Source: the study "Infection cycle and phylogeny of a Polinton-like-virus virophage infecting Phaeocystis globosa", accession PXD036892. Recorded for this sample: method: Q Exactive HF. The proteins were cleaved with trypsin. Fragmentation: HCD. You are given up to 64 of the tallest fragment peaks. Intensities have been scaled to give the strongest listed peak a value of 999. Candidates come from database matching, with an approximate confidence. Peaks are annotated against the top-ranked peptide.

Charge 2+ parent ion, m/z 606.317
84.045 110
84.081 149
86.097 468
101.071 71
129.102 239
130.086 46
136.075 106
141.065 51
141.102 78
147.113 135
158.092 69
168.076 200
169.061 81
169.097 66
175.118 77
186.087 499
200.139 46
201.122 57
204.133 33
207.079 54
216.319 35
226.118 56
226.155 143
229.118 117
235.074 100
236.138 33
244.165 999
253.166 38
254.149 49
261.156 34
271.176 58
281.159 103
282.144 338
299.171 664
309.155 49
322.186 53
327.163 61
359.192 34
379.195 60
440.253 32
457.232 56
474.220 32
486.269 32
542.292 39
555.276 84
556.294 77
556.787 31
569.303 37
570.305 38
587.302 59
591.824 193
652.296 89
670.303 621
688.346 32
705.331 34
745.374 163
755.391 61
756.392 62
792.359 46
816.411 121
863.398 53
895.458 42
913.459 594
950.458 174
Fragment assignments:
- y(1), 147.113
- y(2), 244.165
- y(3), 359.192
- y(4), 474.220
- y(5), 587.302
- y(6), 688.346
- y(7), 745.374
- y(8), 816.411
- y(9), 913.459
- y(9) 2+, 457.232
- y(11) 2+, 542.292
- b(2), 186.087
- b(3), 299.171
- y(1)-H2O, 129.102
- y(1)-NH3, 130.086
- y(2)-H2O, 226.155
- y(9)-H2O, 895.458
- b(2)-H2O, 168.076
- b(2)-NH3, 169.061
- b(3)-H2O, 281.159
- b(3)-NH3, 282.144
- b(4)-NH3, 379.195
- b(10)-H2O, 950.458
- a(1), 101.071
- a(2), 158.092
- a(3), 271.176
- internal-PA-CO, 141.102
- internal-PA, 169.097
- internal-LD-CO, 201.122
- internal-PAG, 226.118
- internal-LD, 229.118
- internal-PAGT, 327.163
- internal-PAGTL, 440.253
- internal-PAGTLD, 555.276
- immonium Q-NH3, 84.045
- immonium K-NH3, 84.081
- immonium L/I, 86.097
Ranking:
* QGLPAGTLDDPK: very high
Mods: none | Calculated mass: 1210.6194 Da | Bond coverage: 11 of 11 | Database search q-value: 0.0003 | Protein match: GS catalytic domain-containing protein (PANT1444_LOCUS1735, A0A7S0DYV9) | Position in protein: 56-67 | Order taken from the database: none